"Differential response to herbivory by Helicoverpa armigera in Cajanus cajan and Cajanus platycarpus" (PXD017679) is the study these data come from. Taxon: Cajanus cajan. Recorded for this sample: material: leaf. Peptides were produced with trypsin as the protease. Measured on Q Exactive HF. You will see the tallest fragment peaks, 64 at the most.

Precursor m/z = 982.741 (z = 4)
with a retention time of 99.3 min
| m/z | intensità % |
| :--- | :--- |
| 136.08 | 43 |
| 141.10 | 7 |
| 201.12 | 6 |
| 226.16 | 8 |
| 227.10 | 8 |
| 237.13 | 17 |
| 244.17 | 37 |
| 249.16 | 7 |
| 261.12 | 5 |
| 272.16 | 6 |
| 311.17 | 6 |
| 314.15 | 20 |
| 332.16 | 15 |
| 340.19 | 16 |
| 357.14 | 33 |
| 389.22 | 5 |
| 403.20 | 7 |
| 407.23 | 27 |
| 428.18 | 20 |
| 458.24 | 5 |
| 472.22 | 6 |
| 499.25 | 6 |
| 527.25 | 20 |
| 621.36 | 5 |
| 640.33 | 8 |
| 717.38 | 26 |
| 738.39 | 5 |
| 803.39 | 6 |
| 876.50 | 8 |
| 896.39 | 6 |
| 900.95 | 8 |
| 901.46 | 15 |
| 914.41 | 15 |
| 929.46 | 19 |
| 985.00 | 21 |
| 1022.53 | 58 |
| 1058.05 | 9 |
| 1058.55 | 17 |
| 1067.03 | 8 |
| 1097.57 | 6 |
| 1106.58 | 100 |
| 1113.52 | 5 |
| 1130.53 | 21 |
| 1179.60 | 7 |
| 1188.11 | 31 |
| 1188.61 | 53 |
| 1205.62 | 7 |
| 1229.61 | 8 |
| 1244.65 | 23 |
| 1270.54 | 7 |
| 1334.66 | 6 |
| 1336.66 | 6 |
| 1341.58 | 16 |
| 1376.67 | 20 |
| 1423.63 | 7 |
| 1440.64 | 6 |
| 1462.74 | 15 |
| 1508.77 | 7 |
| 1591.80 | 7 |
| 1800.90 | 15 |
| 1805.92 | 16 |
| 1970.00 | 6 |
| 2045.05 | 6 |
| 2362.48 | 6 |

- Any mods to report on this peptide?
  No.

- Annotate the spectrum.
  y19²⁺ (1106.58); y17²⁺ (1022.53); y20²⁺+i (1188.61); imm(Y) (136.08); y2 (244.17); int PGSD (357.14); y20²⁺ (1188.11); y3 (407.23); y21²⁺ (1244.65); int PGSDA (428.18); int PGSDAV (527.25); b3-H2O (314.15); y18²⁺+i (1058.55); int PEL (340.19); b13 (1341.58); b8 (914.41); b3 (332.16); y18²⁺ (1058.05); int PE (227.10); y2-H2O (226.16); y7 (876.50); b4 (403.20); y20-NH3²⁺ (1179.60); y10 (1205.62); y13 (1591.80); b12 (1270.54); y11 (1334.66); int SI (201.12); y19-H2O²⁺ (1097.57); b8-H2O (896.39); b14 (1440.64); b5-H2O (472.22); int SIA (272.16); y3-H2O (389.22); int YP (261.12); int PAPELL (621.36)

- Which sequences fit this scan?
  MSIASFYNPGSDAVIYPAPELLEKEAEEKNQVYPK (prob. 99%)

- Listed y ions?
  y2, y3, y7, y10, y11, y13, y17, y18, y19, y20 and y21.